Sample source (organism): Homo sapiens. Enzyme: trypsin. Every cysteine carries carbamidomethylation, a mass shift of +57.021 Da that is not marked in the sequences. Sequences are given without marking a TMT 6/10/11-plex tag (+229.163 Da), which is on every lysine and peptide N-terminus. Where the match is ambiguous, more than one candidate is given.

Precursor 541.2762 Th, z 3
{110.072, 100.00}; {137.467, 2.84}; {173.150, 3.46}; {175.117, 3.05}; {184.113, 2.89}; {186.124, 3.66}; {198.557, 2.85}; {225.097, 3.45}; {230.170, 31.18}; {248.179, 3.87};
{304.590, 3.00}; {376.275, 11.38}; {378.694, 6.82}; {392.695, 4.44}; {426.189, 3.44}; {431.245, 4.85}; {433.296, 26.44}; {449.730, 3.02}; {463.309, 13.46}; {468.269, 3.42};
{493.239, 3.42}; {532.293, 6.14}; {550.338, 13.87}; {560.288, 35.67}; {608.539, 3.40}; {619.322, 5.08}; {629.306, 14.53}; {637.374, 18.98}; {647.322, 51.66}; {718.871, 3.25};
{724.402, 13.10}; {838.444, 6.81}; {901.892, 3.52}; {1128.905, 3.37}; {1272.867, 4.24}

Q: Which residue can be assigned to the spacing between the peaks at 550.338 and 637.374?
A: The gap equals 87.036 and corresponds to serine (S), which has a residue mass of 87.032.

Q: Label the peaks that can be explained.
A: y1 +K at 376.275 | y2 +S at 463.309 | y3 +S at 550.338 | y4 +S at 637.374 | y5 +S at 724.402 | y6 +N at 838.444 | b3 +SGG at 431.245 | b4 +E at 560.288 | b5 +S at 647.322 | b6++ +H at 392.695 | b8++ +NS at 493.239 | b5-H2O at 629.306 | a4 at 532.293 | a5 at 619.322 | int SH at 225.097 | imm. H at 110.072 | whole tag at 230.170

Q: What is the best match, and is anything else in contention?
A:
1. SGGESHNSSSSK (0.99)

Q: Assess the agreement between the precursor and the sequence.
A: Theoretical m/z = 541.2776, thus error = -2.6 ppm.

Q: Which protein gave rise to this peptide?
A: Dual specificity protein kinase TTK (TTK, P33981), residues 837 to 848.

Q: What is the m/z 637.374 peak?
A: The annotation at m/z 637.374 is y4, which stands for the last 4 residues (SSSK), charge 1+.